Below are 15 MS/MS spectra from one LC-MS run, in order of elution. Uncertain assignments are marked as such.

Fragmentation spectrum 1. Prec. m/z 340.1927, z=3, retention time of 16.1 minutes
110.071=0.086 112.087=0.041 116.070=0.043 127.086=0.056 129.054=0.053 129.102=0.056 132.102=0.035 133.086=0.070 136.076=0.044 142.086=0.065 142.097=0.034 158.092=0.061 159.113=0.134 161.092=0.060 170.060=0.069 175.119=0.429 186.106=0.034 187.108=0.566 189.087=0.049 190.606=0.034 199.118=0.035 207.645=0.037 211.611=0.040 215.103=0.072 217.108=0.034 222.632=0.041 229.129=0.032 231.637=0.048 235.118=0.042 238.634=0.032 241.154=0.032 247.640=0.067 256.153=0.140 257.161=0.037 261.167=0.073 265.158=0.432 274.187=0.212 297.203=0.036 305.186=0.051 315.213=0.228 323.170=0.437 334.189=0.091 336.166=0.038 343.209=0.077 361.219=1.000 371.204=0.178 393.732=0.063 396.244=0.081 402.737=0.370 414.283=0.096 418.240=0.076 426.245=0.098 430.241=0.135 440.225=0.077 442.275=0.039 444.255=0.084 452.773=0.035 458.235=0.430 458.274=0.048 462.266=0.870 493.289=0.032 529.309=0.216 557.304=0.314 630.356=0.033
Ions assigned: 175.12: y1 +R, 274.19: y2 +V, 361.22: y3 +S, 462.27: y4 +T, 231.64: y4++, 402.74: y7++ +RSV, 215.10: b2 +DV, 371.20: b3 +R, 186.11: b3++, 458.24: b4 +S, 557.30: b5 +V, 158.09: y1-NH3, 257.16: y2-NH3, 444.26: y4-H2O, 222.63: y4-H2O++, 630.36: y6-H2O, 393.73: y7-H2O++, 440.23: b4-H2O, 187.11: a2, 343.21: a3, 430.24: a4, 529.31: a5, 334.19: parent-H2O+++, 161.09: internal-TS-CO, 189.09: internal-TS, 442.28: internal-VRSV, 112.09: immonium R-NH3
Sequence: DVRSVTSVR [99%]
Elemental formula: C41H75N15O15; Monoisotopic mass: 1017.5567 Da; Matched intensity: 65%; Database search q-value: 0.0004; Observed mass: 1017.556 Da

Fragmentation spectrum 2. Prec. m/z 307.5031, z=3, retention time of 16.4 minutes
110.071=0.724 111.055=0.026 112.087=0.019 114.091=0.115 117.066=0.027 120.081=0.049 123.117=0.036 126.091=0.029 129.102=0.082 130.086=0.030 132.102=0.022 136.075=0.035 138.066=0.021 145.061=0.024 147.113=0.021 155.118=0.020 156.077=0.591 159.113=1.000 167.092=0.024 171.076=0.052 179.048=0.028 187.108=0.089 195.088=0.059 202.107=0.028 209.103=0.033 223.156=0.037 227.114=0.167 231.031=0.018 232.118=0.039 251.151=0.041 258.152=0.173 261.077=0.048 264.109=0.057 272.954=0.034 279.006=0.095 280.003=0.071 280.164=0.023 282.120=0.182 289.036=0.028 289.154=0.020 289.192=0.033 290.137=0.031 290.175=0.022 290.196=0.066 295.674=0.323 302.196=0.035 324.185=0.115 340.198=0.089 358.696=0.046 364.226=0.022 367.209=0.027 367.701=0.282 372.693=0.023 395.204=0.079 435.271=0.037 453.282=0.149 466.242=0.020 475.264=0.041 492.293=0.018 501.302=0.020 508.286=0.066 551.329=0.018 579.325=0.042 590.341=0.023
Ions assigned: 156.08: y1 +H, 227.11: y2 +A, 340.20: y3 +L, 453.28: y4 +L, 590.34: y5 +H, 295.67: y5++, 324.19: y6++ +G, 367.70: y7++ +S, 187.11: b2 +SV, 138.07: y1-H2O, 209.10: y2-H2O, 435.27: y4-H2O, 358.70: y7-H2O++, 159.11: a2, 117.07: internal-SG-CO, 145.06: internal-SG, 167.09: internal-GH-CO, 195.09: internal-GH, 223.16: internal-HL-CO, 251.15: internal-HL, 264.11: internal-SGH-H2O, 282.12: internal-SGH, 395.20: internal-SGHL, 110.07: immonium H
Sequence: SVSGHLLAH [99%]
Elemental formula: C40H65N13O12; Monoisotopic mass: 919.4876 Da; Matched intensity: 72%; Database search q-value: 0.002; Observed mass: 919.487 Da

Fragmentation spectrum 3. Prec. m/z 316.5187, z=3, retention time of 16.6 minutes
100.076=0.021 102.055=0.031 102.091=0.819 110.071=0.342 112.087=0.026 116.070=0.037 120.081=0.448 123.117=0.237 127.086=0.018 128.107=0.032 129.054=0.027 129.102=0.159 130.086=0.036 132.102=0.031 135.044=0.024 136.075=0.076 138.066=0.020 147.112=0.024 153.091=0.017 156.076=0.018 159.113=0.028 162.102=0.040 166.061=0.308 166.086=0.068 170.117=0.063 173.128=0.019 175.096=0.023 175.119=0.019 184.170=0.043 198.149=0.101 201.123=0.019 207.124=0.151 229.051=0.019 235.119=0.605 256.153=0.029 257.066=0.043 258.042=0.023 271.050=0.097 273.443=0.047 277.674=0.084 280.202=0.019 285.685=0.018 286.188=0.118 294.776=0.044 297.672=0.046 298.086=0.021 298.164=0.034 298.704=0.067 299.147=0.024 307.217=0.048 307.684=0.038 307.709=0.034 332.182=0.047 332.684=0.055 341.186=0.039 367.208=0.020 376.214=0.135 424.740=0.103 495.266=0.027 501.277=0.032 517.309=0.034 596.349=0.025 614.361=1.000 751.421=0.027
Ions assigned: 132.10: y1 +L, 517.31: y5, 614.36: y6 +P, 307.68: y6++, 751.42: y7 +H, 376.21: y7++, 424.74: y8++ +P, 596.35: y6-H2O, 367.21: y7-H2O++, 110.07: immonium H, 112.09: immonium R-NH3
Sequence: VPHPTRAGL [99%]
Elemental formula: C42H70N14O11; Monoisotopic mass: 946.5348 Da; Matched intensity: 28%; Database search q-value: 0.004; Observed mass: 946.534 Da

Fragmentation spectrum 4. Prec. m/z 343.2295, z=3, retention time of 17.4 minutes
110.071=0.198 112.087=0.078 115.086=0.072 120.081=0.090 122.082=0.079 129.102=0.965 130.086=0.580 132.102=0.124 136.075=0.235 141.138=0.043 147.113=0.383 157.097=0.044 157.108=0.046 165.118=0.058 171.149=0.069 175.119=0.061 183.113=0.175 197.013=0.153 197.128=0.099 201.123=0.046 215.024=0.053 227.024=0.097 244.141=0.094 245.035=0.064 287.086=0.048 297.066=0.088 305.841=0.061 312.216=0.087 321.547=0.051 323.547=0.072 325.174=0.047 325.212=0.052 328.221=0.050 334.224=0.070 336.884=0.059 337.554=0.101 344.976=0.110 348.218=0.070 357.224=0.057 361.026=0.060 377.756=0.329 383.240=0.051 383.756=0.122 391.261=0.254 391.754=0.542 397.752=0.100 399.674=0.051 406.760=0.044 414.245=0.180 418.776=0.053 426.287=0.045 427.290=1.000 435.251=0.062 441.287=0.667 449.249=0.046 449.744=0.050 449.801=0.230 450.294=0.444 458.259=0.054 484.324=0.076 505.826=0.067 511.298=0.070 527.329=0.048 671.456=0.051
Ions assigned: 147.11: y1 +K, 671.46: y6, 244.14: b2 +RS, 357.22: b3 +L, 414.25: b4 +G, 527.33: b5 +I, 391.75: b7++ +RV, 441.29: b8++ +V, 129.10: y1-H2O, 130.09: y1-NH3, 328.22: y3-NH3, 484.32: y4-NH3, 383.24: b7-NH3++, 337.55: parent-NH3+++, 183.11: internal-SL-H2O, 201.12: internal-SL, 112.09: immonium R-NH3
Sequence: RSLGIRVVK [99%]
Elemental formula: C45H86N16O11; Monoisotopic mass: 1026.6662 Da; Matched intensity: 43%; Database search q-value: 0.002; Observed mass: 1026.667 Da

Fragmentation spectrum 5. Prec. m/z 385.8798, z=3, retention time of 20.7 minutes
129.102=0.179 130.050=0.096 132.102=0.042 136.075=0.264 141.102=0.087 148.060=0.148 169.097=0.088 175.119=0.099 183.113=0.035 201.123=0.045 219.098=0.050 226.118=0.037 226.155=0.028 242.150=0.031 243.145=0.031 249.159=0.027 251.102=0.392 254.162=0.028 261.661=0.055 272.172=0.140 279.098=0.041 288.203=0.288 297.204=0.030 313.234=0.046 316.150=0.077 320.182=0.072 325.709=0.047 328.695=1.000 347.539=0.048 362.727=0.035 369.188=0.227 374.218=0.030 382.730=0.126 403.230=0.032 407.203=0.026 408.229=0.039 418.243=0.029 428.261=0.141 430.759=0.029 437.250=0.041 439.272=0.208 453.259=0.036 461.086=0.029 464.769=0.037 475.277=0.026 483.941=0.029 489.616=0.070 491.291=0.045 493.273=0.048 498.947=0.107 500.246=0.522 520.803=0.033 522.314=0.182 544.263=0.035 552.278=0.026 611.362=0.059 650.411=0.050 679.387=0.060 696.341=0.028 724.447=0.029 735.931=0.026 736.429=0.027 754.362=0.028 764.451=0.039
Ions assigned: 175.12: y1 +R, 272.17: y2 +P, 522.31: y4 +HL, 261.66: y4++, 650.41: y5 +K, 325.71: y5++, 764.45: y6 +N, 382.73: y6++, 439.27: y7++ +I, 520.80: y8++ +Y, 347.54: y8+++, 279.10: b2 +DY, 254.16: y2-H2O, 374.22: y6-NH3++, 430.76: y7-NH3++, 251.10: a2, 136.08: immonium Y
Sequence: DYINKHLPR [99%]
Elemental formula: C52H82N16O14; Monoisotopic mass: 1154.6196 Da; Matched intensity: 30%; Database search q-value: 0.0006; Observed mass: 1154.618 Da

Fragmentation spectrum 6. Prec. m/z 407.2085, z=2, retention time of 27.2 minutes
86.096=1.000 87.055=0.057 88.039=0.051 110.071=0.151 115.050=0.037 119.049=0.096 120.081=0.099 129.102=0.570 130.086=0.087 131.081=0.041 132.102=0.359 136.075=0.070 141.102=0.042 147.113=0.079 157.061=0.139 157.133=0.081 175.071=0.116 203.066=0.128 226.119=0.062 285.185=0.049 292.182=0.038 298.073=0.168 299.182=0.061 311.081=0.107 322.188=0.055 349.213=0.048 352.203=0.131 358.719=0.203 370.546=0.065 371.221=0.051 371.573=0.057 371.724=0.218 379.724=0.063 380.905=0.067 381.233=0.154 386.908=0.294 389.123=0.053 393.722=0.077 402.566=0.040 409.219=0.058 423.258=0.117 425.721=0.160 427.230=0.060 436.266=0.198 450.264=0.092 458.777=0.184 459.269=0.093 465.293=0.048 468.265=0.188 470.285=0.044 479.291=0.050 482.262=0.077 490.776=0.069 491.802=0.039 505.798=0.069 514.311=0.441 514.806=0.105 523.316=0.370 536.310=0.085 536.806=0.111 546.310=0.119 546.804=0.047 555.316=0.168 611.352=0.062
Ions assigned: 132.10: y1 +L, 427.23: y4 +HSA, 611.35: y6 +AL, 203.07: b2 +SD, 409.22: y4-H2O, 175.07: a2, 322.19: internal-ALH, 86.10: immonium L/I, 88.04: immonium D, 110.07: immonium H
Sequence: SDALHSAL [75%] / another sequence or form [25%]
Observed mass: 812.402 Da

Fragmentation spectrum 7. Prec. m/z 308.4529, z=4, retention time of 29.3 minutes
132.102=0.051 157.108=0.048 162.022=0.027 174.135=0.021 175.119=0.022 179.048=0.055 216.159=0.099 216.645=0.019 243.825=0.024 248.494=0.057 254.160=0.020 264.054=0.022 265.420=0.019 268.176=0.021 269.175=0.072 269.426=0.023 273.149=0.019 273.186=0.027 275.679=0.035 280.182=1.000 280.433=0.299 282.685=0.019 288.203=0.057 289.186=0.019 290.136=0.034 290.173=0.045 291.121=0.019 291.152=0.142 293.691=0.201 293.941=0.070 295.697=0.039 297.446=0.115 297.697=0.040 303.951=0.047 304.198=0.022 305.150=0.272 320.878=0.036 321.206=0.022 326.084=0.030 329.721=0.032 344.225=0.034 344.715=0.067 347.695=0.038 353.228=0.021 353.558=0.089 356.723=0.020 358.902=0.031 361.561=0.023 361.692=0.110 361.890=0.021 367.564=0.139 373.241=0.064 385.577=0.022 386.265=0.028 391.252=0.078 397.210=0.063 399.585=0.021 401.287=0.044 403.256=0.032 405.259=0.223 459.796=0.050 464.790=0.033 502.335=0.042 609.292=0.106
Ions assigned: 132.10: y1 +L, 288.20: y2 +R, 401.29: y3 +L, 502.34: y4 +T, 329.72: y5++ +R, 386.27: y6++ +L, 459.80: y7++ +F, 358.90: y8+++ +R, 269.43: y8++++, 157.11: b2++ +RR, 243.83: b5+++ +FLR, 321.21: y5-NH3++, 356.72: b5-NH3++, 303.95: parent-H2O++++, 304.20: parent-NH3++++
Sequence: RRFLRTLRL [90%]
Elemental formula: C55H99N21O11; Monoisotopic mass: 1229.7833 Da; Matched intensity: 12%; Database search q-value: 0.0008; Observed mass: 1229.782 Da

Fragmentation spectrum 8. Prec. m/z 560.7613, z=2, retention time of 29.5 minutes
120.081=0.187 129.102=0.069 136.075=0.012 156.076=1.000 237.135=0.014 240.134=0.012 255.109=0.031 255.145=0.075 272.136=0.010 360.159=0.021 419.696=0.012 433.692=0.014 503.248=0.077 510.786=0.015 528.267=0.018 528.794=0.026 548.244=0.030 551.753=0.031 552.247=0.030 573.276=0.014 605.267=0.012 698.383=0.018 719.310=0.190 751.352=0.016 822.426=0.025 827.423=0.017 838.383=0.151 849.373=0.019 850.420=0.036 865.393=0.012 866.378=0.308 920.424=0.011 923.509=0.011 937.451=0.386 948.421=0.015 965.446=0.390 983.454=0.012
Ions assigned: 156.08: y1 +H, 255.15: y2 +V, 573.28: y5 +GNF, 503.25: y8++ +RFE, 272.14: b2 +DR, 548.24: b4 +FE, 605.27: b5 +G, 719.31: b6 +N, 360.16: b6++, 866.38: b7 +F, 433.69: b7++, 965.45: b8 +V, 237.14: y2-H2O, 255.11: b2-NH3, 948.42: b8-NH3, 838.38: a7, 937.45: a8, 551.75: parent-H2O++, 552.25: parent-NH3++, 120.08: immonium F
Sequence: DRFEGNFVH [99%]
Elemental formula: C50H69N15O15; Monoisotopic mass: 1119.5098 Da; Matched intensity: 90%; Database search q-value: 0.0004; Observed mass: 1119.508 Da

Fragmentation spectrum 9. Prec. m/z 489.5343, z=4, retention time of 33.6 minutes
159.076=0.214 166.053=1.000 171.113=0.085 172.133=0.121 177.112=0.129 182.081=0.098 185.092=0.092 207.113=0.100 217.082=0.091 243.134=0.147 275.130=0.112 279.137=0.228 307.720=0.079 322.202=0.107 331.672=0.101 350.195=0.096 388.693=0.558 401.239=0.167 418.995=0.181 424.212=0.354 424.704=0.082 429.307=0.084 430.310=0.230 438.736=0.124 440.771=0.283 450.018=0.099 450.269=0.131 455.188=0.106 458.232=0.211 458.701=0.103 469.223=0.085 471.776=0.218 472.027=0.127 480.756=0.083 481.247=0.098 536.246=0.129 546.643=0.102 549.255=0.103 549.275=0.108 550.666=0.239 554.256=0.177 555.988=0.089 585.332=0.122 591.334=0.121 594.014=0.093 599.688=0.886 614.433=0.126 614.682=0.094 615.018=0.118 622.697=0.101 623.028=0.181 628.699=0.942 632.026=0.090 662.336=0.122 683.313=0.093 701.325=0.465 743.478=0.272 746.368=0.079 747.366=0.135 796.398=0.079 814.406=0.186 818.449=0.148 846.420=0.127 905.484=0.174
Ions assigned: 614.43: y5, 307.72: y5++, 743.48: y6 +E, 440.77: y7++ +H, 591.33: y10++ +SDV, 550.67: y14+++, 599.69: y15+++ +F, 450.02: y15++++, 628.70: y16+++ +S, 471.78: y16++++, 159.08: b2 +AS, 450.27: y15++++ iso1, 472.03: y16++++ iso1
Sequence: ASFIRKASDVHEVRKVL [90%]
Elemental formula: C87H147N27O24; Monoisotopic mass: 1954.1112 Da; Matched intensity: 32%; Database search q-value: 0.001; Observed mass: 1954.108 Da

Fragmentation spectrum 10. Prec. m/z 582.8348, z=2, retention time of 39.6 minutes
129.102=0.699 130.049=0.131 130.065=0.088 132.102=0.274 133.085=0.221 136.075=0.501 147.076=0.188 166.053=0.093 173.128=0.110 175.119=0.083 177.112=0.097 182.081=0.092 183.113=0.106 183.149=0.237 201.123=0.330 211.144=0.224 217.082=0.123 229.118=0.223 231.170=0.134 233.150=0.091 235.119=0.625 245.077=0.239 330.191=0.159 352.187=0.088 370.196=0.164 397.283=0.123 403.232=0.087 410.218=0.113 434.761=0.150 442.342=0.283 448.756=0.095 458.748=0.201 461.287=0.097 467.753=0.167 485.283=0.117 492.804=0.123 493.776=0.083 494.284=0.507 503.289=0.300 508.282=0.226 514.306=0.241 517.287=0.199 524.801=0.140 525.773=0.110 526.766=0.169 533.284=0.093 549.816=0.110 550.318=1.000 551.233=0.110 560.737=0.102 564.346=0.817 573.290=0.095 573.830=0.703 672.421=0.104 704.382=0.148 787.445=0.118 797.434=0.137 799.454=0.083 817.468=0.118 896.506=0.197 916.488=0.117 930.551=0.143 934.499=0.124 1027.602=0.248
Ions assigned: 132.10: y1 +L, 231.17: y2 +V, 704.38: y6, 817.47: y7 +I, 930.55: y8 +L, 1027.60: y9 +P, 514.31: y9++, 235.12: b2 +HP, 461.29: b4 +LI, 403.23: b7++ +TKD, 934.50: b8 +E, 467.75: b8++, 517.29: b9++ +V, 799.45: y7-H2O, 330.19: b3-H2O, 672.42: b6-H2O, 787.45: b7-H2O, 916.49: b8-H2O, 458.75: b8-H2O++, 508.28: b9-H2O++, 573.83: parent-H2O++
Sequence: HPLITKDEVL [99%]
Elemental formula: C53H89N13O16; Monoisotopic mass: 1163.6550 Da; Matched intensity: 32%; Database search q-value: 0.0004; Observed mass: 1163.655 Da

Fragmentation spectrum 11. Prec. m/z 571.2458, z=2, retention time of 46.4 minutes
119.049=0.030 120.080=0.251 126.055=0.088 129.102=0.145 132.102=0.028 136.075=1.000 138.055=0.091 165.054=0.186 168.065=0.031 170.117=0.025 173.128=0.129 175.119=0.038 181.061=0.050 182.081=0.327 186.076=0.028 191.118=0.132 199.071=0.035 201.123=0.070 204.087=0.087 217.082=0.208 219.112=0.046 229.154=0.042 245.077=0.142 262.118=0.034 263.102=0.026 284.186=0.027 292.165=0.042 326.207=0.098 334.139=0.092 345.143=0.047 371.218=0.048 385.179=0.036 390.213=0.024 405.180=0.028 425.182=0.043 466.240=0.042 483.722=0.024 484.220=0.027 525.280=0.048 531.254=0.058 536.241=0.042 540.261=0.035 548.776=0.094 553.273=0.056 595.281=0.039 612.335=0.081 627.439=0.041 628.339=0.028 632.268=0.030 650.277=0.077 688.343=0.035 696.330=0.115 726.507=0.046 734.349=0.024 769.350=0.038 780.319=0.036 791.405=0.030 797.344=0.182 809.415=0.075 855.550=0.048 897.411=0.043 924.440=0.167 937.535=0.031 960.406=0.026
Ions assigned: 182.08: y1 +Y, 345.14: y2 +Y, 734.35: y5 +KNF, 897.41: y6 +Y, 245.08: b2 +DE, 650.28: b5 +YKN, 797.34: b6 +F, 960.41: b7 +Y, 632.27: b5-H2O, 780.32: b6-NH3, 217.08: a2, 769.35: a6, 262.12: internal-NF, 292.17: internal-YK, 390.21: internal-KNF, 425.18: internal-NFY, 553.27: internal-YKNF, 120.08: immonium F, 136.08: immonium Y
Sequence: DEYKNFYY [99%]
Elemental formula: C55H68N10O17; Monoisotopic mass: 1140.4764 Da; Matched intensity: 49%; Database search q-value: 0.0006; Observed mass: 1140.477 Da
Probable second peptide in the scan: AFDLTEQRY, charge 2, m/z 571.78; its peaks: 219.11: b2, 334.14: b3, 466.24: y3, 595.28: y4, 696.33: y5, 809.42: y6, 924.44: y7

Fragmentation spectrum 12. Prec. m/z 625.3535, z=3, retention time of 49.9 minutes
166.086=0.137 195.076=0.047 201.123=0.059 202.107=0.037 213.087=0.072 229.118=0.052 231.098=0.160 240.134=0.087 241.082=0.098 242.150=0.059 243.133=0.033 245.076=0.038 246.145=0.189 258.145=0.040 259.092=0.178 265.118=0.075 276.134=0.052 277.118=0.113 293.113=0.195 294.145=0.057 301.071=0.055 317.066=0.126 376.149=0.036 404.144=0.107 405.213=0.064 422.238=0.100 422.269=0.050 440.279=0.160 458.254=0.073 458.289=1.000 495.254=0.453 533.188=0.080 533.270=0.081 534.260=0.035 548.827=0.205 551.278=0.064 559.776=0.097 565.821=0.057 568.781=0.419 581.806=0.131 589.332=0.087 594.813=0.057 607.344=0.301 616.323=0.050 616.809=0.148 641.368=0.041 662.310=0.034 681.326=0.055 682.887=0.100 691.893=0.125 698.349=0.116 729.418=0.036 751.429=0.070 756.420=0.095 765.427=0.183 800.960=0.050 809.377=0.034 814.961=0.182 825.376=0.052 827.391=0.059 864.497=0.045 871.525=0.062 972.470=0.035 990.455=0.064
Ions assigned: 246.15: y2 +VQ, 242.15: b2 +LQ, 641.37: b10++, 691.89: b11++ +T, 765.43: b12++ +F, 814.96: b13++ +V, 864.50: b14++ +V, 229.12: y2-NH3, 682.89: b11-H2O++, 756.42: b12-H2O++
Sequence: LQKKEIHLYQTFVVQ [90%]
Elemental formula: C88H140N22O23; Monoisotopic mass: 1873.0462 Da; Matched intensity: 15%; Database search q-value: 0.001; Observed mass: 1873.039 Da

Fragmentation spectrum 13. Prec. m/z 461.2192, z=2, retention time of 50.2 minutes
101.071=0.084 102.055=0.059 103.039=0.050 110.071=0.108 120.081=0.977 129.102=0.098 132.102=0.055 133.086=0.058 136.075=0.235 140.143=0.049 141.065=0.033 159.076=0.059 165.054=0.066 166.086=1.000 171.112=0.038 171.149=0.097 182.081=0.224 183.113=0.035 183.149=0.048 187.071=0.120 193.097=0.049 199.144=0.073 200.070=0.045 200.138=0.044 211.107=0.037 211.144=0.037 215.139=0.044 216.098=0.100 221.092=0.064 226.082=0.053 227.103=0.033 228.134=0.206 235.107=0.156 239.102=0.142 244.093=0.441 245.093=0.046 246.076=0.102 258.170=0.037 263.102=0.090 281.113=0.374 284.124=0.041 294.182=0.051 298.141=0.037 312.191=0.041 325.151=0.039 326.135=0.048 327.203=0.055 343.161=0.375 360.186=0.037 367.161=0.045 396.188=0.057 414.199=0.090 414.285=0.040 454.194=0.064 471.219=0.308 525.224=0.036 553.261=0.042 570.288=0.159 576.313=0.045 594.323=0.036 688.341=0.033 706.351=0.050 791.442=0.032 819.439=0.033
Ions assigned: 166.09: y1 +F, 281.11: y2 +D, 244.09: b2 +NE, 343.16: b3 +V, 471.22: b4 +Q, 570.29: b5 +V, 263.10: y2-H2O, 226.08: b2-H2O, 325.15: b3-H2O, 326.14: b3-NH3, 454.19: b4-NH3, 553.26: b5-NH3, 216.10: a2, 159.08: internal-AD-CO, 171.11: internal-VA, 187.07: internal-AD, 200.14: internal-VQ-CO, 228.13: internal-VQ, 327.20: internal-VQV, 414.20: internal-QVAD, 101.07: immonium Q, 102.06: immonium E, 120.08: immonium F
Sequence: NEVQVADF [99%]
Elemental formula: C40H60N10O15; Monoisotopic mass: 920.4240 Da; Matched intensity: 65%; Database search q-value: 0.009; Observed mass: 920.424 Da

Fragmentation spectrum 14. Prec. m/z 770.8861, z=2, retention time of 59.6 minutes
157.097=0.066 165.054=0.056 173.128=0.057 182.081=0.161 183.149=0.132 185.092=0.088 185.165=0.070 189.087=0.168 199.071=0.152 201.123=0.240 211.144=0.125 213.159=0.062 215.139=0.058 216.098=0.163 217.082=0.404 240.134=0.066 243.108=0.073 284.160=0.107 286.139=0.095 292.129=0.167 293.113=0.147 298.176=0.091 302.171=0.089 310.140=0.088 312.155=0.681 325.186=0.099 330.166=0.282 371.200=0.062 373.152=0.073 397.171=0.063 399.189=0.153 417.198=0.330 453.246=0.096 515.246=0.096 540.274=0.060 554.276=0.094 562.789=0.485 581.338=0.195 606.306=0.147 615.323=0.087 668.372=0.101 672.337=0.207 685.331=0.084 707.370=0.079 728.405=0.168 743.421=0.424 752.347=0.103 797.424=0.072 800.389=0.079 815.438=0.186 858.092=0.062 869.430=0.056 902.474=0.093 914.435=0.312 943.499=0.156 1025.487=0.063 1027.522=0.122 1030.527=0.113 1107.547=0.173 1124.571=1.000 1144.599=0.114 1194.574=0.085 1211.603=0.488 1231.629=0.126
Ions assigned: 182.08: y1 +Y, 310.14: y2 +Q, 397.17: y3 +S, 672.34: y5 +KF, 800.39: y6 +Q, 914.44: y7 +N, 1027.52: y8 +L, 1124.57: y9 +P, 562.79: y9++, 1211.60: y10 +S, 606.31: y10++, 217.08: b2 +DT, 330.17: b3 +I, 417.20: b4 +S, 869.43: b8, 1144.60: b10 +KF, 1231.63: b11 +S, 292.13: y2-H2O, 293.11: y2-NH3, 1107.55: y9-NH3, 554.28: y9-NH3++, 1194.57: y10-NH3, 199.07: b2-H2O, 312.16: b3-H2O, 399.19: b4-H2O, 189.09: a2, 302.17: a3, 157.10: internal-SP-CO, 173.13: internal-IS-CO, 183.15: internal-PL-CO, 185.09: internal-SP, 201.12: internal-IS, 211.14: internal-PL, 215.14: internal-TI, 216.10: internal-SQ, 243.11: internal-NQ, 298.18: internal-ISP, 325.19: internal-PLN, 453.25: internal-PLNQ, 581.34: internal-PLNQK, 728.41: internal-PLNQKF
Sequence: DTISPLNQKFSQY [99%]
Elemental formula: C69H105N17O23; Monoisotopic mass: 1539.7569 Da; Matched intensity: 77%; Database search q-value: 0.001; Observed mass: 1539.758 Da

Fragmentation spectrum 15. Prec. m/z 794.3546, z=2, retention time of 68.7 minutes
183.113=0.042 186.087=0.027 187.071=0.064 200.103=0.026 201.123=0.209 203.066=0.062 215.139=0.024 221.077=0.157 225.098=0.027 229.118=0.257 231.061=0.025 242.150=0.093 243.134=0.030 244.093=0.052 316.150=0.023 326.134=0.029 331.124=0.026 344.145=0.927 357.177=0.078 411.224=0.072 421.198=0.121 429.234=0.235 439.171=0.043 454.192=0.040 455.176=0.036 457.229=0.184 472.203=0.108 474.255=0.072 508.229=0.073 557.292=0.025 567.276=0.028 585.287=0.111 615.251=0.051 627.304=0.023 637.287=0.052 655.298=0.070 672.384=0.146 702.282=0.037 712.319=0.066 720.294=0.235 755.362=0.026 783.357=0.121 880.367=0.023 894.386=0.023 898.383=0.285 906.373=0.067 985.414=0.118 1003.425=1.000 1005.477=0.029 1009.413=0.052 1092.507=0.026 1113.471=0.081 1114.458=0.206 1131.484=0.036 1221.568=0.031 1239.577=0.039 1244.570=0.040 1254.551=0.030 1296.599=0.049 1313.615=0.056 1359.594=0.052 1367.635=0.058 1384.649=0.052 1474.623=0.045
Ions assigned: 221.08: y2 +DS, 720.29: y7, 906.37: y8 +W, 1003.43: y9 +P, 1131.48: y10 +Q, 1244.57: y11 +L, 1359.59: y12 +D, 1474.62: y13 +D, 229.12: b2 +LD, 344.15: b3 +D, 457.23: b4 +L, 585.29: b5 +Q, 1005.48: b8 +PWH, 1092.51: b9 +S, 1239.58: b10 +F, 1296.60: b11 +G, 1367.64: b12 +A, 203.07: y2-H2O, 331.12: y4-H2O, 702.28: y7-H2O, 985.41: y9-H2O, 1113.47: y10-H2O, 1114.46: y10-NH3, 326.13: b3-H2O, 567.28: b5-H2O, 1221.57: b10-H2O, 201.12: a2, 316.15: a3, 429.23: a4, 557.29: a5, 187.07: internal-AD, 225.10: internal-HS, 231.06: internal-DD, 242.15: internal-LQ, 244.09: internal-GAD, 357.18: internal-DLQ, 421.20: internal-PWH, 472.20: internal-DDLQ, 508.23: internal-PWHS, 655.30: internal-PWHSF, 712.32: internal-PWHSFG
Sequence: LDDLQPWHSFGADS [99%]
Elemental formula: C71H98N18O24; Monoisotopic mass: 1586.7001 Da; Matched intensity: 79%; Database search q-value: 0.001; Observed mass: 1586.695 Da

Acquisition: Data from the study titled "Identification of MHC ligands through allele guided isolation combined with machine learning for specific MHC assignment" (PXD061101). The sample was prepared from Homo sapiens. Recorded for this sample: strain: LP-1; material: cell line MHC class I immunopeptides; extract: sequential acetonitrile elution (mix). The workflow contained no protease digestion step. Acquisition details: instrument Q Exactive, fragmentation HCD.